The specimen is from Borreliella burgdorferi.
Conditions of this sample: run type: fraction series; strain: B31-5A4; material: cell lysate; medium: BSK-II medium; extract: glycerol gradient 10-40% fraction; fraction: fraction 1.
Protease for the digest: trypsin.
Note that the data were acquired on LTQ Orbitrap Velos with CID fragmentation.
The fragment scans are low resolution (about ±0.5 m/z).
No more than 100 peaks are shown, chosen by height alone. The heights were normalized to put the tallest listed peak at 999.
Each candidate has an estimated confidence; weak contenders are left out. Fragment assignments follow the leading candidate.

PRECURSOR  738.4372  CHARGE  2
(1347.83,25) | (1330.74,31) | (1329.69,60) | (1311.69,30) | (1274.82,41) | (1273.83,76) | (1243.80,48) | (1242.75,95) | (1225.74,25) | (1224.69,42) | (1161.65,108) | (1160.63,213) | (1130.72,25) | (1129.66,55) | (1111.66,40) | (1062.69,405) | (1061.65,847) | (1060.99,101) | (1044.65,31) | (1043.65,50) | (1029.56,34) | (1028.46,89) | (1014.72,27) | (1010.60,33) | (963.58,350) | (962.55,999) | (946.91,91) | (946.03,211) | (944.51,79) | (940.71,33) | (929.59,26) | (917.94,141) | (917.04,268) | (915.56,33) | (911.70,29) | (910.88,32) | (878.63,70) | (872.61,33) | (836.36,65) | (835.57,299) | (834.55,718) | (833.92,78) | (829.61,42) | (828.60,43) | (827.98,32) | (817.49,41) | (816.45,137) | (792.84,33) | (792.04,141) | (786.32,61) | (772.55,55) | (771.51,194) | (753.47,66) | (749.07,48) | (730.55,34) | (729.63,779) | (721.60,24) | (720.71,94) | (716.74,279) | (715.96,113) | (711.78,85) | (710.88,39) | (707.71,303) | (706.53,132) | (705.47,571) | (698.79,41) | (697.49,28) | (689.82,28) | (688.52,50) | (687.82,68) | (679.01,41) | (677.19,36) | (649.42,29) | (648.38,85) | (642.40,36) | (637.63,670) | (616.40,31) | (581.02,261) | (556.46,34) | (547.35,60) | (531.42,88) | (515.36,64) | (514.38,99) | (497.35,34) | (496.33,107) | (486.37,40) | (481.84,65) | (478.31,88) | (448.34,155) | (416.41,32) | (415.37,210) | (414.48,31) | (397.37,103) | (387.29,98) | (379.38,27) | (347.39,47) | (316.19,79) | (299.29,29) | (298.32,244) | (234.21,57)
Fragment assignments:
234.21: y_2
347.39: y_3
448.34: y_4
547.35: y_5
648.38: y_6
705.47: y_7
834.55: y_8
962.55: y_9
481.84: y_9++
1061.65: y_10
531.42: y_10++
1160.63: y_11
581.02: y_11++
1273.83: y_12
637.63: y_12++
316.19: b_3
415.37: b_4
514.38: b_5
642.40: b_6
771.51: b_7
828.60: b_8
929.59: b_9
1129.66: b_11
1242.75: b_12
816.45: y_8-H2O
944.51: y_9-H2O
1043.65: y_10-H2O
298.32: b_3-H2O
397.37: b_4-H2O
496.33: b_5-H2O
753.47: b_7-H2O
1010.60: b_10-H2O
1111.66: b_11-H2O
1224.69: b_12-H2O
387.29: a_4
486.37: a_5
729.63: precursor-H2O++
416.41: b_4 isotope
649.42: y_6 isotope
706.53: y_7 isotope
772.55: b_7 isotope
835.57: y_8 isotope
963.58: y_9 isotope
1062.69: y_10 isotope
1130.72: b_11 isotope
1161.65: y_11 isotope
1243.80: b_12 isotope
1274.82: y_12 isotope
Proposed sequence: TTLVVKEGTVTLSK (near certain, 99%)
Error: -0.6 ppm | Bond coverage: 11 of 13 | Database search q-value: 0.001 | Source protein: Outer surface protein A (ospA, P0CL66) | Protein positions: 176-189 | Taxon: Borreliella burgdorferi | Neutral mass: 1474.860 Da | Order not shown by the fragments: S13-K14